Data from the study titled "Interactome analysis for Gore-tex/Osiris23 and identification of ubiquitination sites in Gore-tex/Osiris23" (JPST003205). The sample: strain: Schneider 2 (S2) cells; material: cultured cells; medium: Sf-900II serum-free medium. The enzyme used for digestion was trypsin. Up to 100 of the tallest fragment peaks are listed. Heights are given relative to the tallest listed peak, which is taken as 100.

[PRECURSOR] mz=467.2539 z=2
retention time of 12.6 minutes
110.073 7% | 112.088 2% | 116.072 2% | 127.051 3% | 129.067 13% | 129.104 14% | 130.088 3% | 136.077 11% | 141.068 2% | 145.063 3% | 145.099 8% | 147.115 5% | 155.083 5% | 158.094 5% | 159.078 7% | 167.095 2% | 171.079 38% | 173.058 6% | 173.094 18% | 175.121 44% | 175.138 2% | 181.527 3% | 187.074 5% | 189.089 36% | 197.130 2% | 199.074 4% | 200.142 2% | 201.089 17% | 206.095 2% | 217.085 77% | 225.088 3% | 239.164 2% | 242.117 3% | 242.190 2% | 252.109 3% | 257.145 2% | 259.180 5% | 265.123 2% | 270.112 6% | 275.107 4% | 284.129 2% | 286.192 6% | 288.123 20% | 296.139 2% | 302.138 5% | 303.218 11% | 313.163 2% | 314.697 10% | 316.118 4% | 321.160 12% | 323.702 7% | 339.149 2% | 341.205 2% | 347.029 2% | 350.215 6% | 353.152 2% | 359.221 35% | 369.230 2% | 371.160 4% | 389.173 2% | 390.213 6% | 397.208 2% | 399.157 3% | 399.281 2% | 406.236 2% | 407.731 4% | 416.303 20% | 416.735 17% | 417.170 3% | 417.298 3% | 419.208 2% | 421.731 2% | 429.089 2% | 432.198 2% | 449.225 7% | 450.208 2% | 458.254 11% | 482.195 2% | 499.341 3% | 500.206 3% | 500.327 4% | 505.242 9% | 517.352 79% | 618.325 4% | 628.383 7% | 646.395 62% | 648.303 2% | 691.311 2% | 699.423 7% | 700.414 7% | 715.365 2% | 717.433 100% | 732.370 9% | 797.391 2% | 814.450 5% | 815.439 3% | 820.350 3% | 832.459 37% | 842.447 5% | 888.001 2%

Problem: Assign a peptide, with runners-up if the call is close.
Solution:
1. TDAETLKR (confidence 99%)

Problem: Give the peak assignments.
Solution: 112.09 imm. R-NH3; 158.09 y1-NH3; 159.08 int. DA-CO; 173.09 int. AE-CO; 175.12 y1; 187.07 int. DA; 189.09 a2; 199.07 b2-H2O; 201.09 int. AE; 217.09 b2; 242.19 int. LK; 259.18 y4 2+; 270.11 b3-H2O; 284.13 int. AET-H2O; 286.19 y2-NH3; 288.12 b3; 302.14 int. AET; 303.22 y2; 314.70 y5-H2O 2+; 316.12 int. DAE; 323.70 y5 2+; 350.22 y6-H2O 2+; 359.22 y6 2+; 389.17 a4; 399.16 b4-H2O; 407.73 y7-H2O 2+; 416.30 y3; 416.74 y7 2+; 417.17 b4; 458.25 parent-H2O 2+; 499.34 y4-H2O; 500.21 b5-H2O; 500.33 y4-NH3; 517.35 y4; 628.38 y5-H2O; 646.40 y5; 699.42 y6-H2O; 700.41 y6-NH3; 717.43 y6; 814.45 y7-H2O; 815.44 y7-NH3; 832.46 y7

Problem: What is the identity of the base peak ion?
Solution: Assignment for m/z 717.433: y6, i.e. the last 6 residues (AETLKR), charge 1+.

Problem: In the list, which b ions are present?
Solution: b2, b3 and b4.

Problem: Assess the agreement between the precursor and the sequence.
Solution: Taking 467.2536 as the calculated m/z, the error equals +0.6 ppm.

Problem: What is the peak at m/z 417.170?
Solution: For m/z 417.170, the assignment is b4: the first 4 residues (TDAE), charge 1+.